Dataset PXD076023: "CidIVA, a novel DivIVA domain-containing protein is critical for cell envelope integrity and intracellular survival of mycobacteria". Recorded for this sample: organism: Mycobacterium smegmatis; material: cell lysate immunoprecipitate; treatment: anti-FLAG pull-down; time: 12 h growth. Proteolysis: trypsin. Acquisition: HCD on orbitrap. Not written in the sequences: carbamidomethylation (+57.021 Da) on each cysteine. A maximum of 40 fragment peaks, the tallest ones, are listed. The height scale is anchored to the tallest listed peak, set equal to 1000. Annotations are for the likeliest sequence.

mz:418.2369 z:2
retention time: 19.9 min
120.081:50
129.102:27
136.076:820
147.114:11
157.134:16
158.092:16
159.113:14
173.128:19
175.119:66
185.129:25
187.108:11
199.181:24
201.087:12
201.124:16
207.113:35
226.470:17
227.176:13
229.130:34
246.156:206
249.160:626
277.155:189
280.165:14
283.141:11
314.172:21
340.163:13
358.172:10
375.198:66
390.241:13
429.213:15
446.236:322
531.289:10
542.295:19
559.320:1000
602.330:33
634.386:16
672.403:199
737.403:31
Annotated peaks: {"y1": 175.12, "y2": 246.16, "y3": 375.20, "y4": 446.24, "y5": 559.32, "y5²⁺": 280.17, "y6": 672.40, "b2": 277.16, "b3": 390.24, "y1-NH3": 158.09, "y2-NH3": 229.13, "y3-NH3": 358.17, "y4-NH3": 429.21, "y5-NH3": 542.30, "a2": 249.16, "int(LA-CO)": 157.13, "int(LA)": 185.13, "int(LL-CO)": 199.18, "int(AE)": 201.09, "int(LL)": 227.18, "int(LAE)": 314.17, "imm Y": 136.08}
Shortlist: {"YLLAEAR": 0.99}
Calculated monoisotopic mass: 834.4600 Da; Precursor error: -0.8 ppm; Cleavages seen: 6 of 6; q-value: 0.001; Precursor neutral mass: 834.459 Da; Residues the ladder does not order: none